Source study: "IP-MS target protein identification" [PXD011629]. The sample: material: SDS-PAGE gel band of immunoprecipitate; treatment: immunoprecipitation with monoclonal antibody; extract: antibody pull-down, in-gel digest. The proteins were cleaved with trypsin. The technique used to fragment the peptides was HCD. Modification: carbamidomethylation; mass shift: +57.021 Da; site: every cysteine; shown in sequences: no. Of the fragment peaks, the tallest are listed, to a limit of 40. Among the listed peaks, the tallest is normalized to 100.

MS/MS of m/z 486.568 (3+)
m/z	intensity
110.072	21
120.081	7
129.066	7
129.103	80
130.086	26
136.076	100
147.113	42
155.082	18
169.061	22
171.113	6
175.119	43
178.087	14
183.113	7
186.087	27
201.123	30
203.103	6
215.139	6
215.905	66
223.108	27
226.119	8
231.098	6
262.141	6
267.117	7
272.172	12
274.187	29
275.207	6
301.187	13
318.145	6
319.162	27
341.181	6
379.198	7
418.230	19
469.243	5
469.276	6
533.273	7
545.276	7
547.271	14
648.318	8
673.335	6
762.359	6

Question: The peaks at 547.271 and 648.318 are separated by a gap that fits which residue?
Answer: The peaks are 101.047 apart, matching threonine (T) with residue mass 101.048.

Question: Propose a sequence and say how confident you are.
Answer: KYSPGYNTEVGDK
Certainty: near certain

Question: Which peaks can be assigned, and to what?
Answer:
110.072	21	unknown
120.081	7	unknown
129.066	7	unknown
129.103	80	y1-H2O
130.086	26	y1-NH3
136.076	100	immonium Y
147.113	42	y1
155.082	18	unknown
169.061	22	unknown
171.113	6	unknown
175.119	43	unknown
178.087	14	unknown
183.113	7	unknown
186.087	27	unknown
201.123	30	unknown
203.103	6	unknown
215.139	6	unknown
215.905	66	unknown
223.108	27	unknown
226.119	8	unknown
231.098	6	unknown
262.141	6	y2
267.117	7	unknown
272.172	12	unknown
274.187	29	unknown
275.207	6	unknown
301.187	13	unknown
318.145	6	internal PGY
319.162	27	y3
341.181	6	unknown
379.198	7	b3
418.230	19	y4
469.243	5	unknown
469.276	6	unknown
533.273	7	b5
545.276	7	unknown
547.271	14	y5
648.318	8	y6
673.335	6	unknown
762.359	6	y7

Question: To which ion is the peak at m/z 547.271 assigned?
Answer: m/z 547.271 is y5: the last 5 residues (EVGDK), charge 1+.